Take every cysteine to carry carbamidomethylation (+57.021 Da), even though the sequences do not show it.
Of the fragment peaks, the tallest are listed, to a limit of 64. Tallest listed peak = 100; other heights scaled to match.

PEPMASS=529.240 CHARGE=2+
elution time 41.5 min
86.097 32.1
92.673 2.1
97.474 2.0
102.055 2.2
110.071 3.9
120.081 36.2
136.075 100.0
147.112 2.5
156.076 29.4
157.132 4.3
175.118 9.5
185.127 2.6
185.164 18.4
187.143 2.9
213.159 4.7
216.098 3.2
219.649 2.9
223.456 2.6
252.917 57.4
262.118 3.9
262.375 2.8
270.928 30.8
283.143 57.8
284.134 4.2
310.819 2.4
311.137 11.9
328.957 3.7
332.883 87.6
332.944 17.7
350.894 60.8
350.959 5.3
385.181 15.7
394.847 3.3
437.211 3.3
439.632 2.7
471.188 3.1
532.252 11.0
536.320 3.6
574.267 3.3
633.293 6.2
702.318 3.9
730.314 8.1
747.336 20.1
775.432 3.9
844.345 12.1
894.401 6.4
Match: YFNTFTGAH (high)
PTMs: none; Calculated monoisotopic mass: 1056.4665 Da; Explained intensity: 44%; Cleavages seen: 7 of 8; Precursor neutral mass: 1056.465 Da; Termini: one end was not made by the enzyme
Ions assigned: y1 +H (156.08), y3 +GA (284.13), y4 +T (385.18), y5 +F (532.25), y6 +T (633.29), y7 +N (747.34), y8 +F (894.40), b2 +YF (311.14), y7-NH3 (730.31), a2 (283.14), internal-NT (216.10), internal-FN (262.12), imm H (110.07), imm F (120.08), imm Y (136.08)

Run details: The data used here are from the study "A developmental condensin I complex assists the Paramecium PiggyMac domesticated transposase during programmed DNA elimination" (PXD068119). The sample under study is from Paramecium tetraurelia. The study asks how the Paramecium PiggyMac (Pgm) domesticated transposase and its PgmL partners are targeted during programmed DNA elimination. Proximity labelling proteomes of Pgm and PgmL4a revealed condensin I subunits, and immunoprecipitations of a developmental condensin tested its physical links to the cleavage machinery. Protease: trypsin. Spectra from timsTOF Pro 2.